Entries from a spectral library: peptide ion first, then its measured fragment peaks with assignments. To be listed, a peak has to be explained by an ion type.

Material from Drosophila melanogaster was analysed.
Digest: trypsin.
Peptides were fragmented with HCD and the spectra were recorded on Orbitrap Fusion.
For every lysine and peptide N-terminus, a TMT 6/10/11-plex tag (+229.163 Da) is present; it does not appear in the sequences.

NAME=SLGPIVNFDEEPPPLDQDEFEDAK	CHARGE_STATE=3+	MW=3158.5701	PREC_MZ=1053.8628
idx | MZ | abundance | Annotation
----- | ----- | ----- | -----
1 | 120.081 | 20 | imm. F
2 | 230.170 | 100 | tag ion
3 | 244.093 | 6 | internal DQ
4 | 245.076 | 5 | internal DE
5 | 289.208 | 5 | a1
6 | 317.201 | 9 | b1
7 | 326.171 | 7 | internal PLD
8 | 376.274 | 43 | y1
9 | 423.223 | 12 | internal PPLD
10 | 430.285 | 22 | b2
11 | 447.312 | 56 | y2
12 | 487.306 | 34 | b3
13 | 520.276 | 8 | internal PPPLD
14 | 562.340 | 9 | y3
15 | 669.448 | 31 | a5
16 | 691.380 | 8 | y4
17 | 697.443 | 53 | b5
18 | 768.517 | 11 | a6
19 | 796.511 | 41 | b6
20 | 816.900 | 41 | y12²⁺
21 | 838.452 | 21 | y5
22 | 865.426 | 32 | y13²⁺
23 | 910.555 | 24 | b7
24 | 949.487 | 7 | y6-H2O
25 | 967.490 | 6 | y6
26 | 1082.515 | 9 | y7
27 | 1172.647 | 26 | b9
28 | 1210.579 | 23 | y8
29 | 1301.690 | 6 | b10
30 | 1402.730 | 8 | a11
31 | 1430.738 | 10 | b11
$$$$
Estimated confidence: 0.99